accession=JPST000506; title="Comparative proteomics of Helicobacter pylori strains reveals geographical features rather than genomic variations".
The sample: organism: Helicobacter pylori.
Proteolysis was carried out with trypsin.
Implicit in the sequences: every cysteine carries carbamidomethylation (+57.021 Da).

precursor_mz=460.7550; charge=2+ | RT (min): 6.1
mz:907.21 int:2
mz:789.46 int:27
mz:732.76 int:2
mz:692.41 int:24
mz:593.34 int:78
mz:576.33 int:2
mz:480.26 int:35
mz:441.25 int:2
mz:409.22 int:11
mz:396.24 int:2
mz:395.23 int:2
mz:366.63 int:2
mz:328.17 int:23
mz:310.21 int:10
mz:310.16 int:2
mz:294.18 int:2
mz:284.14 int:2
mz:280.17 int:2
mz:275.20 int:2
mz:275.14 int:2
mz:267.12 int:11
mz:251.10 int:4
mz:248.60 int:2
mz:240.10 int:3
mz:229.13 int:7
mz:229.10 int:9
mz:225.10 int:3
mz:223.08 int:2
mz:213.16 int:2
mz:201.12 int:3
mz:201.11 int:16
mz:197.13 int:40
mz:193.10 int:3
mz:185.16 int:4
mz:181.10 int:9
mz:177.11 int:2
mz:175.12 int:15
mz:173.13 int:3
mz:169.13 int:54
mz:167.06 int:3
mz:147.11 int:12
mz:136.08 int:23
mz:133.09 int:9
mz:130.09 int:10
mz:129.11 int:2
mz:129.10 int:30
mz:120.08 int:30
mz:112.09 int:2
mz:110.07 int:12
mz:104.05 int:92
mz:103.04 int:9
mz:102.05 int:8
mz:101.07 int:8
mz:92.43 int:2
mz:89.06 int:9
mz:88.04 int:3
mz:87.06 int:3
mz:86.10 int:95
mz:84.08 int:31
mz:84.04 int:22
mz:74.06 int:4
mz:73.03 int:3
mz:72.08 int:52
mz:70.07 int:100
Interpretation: MPVLAYAR
ID confidence: secure
PTMs: none
Formula: C42H69N11O10S
Theoretical neutral mass: 919.4950 Da
Mass error: +0.5 ppm
Share of listed intensity explained: 73%
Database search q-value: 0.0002
Measured neutral mass: 919.495 Da
Order not shown by the fragments: Y6-A7
Assignments: imm P (70.07), imm V (72.08), imm L/I (86.10), imm M (104.05), imm R-NH3 (112.09), imm R (129.11), imm Y (136.08), internal PV-CO (169.13), y1 (175.12), internal VL-CO (185.16), internal PV (197.13), a2 (201.11), internal VL (213.16), b2 (229.10), y2-NH3 (229.13), b3-H2O (310.16), internal PVL (310.21), b3 (328.17), y7^2+ (395.23), y3 (409.22), b4 (441.25), y4 (480.26), y5 (593.34), y6 (692.41), y7 (789.46)